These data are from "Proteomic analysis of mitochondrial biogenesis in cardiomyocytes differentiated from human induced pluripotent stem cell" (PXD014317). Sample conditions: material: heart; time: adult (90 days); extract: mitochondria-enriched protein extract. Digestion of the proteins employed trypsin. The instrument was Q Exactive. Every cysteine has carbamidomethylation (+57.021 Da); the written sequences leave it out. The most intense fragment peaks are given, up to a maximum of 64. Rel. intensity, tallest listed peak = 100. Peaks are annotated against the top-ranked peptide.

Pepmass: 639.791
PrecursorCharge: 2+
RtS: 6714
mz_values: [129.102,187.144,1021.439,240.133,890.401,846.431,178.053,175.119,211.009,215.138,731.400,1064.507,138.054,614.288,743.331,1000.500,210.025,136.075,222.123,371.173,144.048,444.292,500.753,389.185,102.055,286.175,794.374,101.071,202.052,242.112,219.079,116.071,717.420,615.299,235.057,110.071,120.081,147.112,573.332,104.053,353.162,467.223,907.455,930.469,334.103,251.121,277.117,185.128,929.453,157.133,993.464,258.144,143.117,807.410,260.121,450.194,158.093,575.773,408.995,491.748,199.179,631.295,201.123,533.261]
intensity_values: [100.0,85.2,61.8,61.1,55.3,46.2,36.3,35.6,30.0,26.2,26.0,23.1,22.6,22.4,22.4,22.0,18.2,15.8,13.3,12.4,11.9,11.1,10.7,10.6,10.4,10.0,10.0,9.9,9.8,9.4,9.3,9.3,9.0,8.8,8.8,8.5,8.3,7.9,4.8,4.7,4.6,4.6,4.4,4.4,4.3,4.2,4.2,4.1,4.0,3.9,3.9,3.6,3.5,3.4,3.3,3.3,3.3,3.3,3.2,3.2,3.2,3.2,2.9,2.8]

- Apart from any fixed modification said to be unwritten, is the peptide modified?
  Negative.

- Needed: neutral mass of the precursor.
  That works out to 1277.567 Da: (m/z − 1.00728) × 2.

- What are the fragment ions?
  175.119 y1, 467.223 y3, 614.288 y4, 743.331 y5, 890.401 y6, 1021.439 y7, 258.144 b2, 389.185 b3, 158.093 y1-NH3, 450.194 y3-NH3, 240.133 b2-H2O, 371.173 b3-H2O, 102.055 a1, 104.053 immonium M, 120.081 immonium F, 136.075 immonium Y

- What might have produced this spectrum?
  EKMFEFYER (confidence 0.99)

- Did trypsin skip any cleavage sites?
  missed=1; after K2.

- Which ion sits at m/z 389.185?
  m/z 389.185 represents b3, namely the first 3 residues (EKM), charge 1+.

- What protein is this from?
  NADH dehydrogenase [ubiquinone] iron-sulfur protein 2, mitochondrial (NDUFS2, O75306, Homo sapiens), residues 208 to 216 (shared; other genes: 1).